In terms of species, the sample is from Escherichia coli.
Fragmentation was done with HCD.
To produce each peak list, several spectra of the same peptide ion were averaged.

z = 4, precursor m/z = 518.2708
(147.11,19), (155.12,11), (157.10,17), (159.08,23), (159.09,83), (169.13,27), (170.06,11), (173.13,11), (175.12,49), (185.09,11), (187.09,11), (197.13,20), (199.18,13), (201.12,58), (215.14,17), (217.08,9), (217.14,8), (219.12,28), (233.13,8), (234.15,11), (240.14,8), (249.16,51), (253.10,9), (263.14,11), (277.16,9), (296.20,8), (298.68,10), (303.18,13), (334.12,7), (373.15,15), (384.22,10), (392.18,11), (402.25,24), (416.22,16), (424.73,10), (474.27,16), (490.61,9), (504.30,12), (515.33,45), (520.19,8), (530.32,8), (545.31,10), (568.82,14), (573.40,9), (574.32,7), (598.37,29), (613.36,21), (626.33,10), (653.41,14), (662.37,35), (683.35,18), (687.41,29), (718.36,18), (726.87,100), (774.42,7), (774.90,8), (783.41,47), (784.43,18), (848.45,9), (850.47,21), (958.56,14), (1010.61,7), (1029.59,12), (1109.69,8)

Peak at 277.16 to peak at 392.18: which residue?
The two peaks differ by 115.02; this matches aspartate (D), residue mass 115.03.

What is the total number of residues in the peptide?
17 amino acid residues.

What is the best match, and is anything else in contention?
YLDLISNDESRNTFKVR - confident, 99%

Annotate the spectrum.
726.87 y12++, 249.16 a2+, 175.12 y1+, 783.41 y13++, 683.35 y11++, 718.36 y12-NH3++, 568.82 y9++, 504.30 y8++, 392.18 b3+, 626.33 y10++, 277.16 b2+, 774.90 y13-NH3++

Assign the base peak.
m/z 726.87 = y12++; the last 12 residues (SNDESRNTFKVR), charge 2+.

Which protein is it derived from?
Lysine--tRNA ligase (lysS, P0A8N3), residues 171 to 187.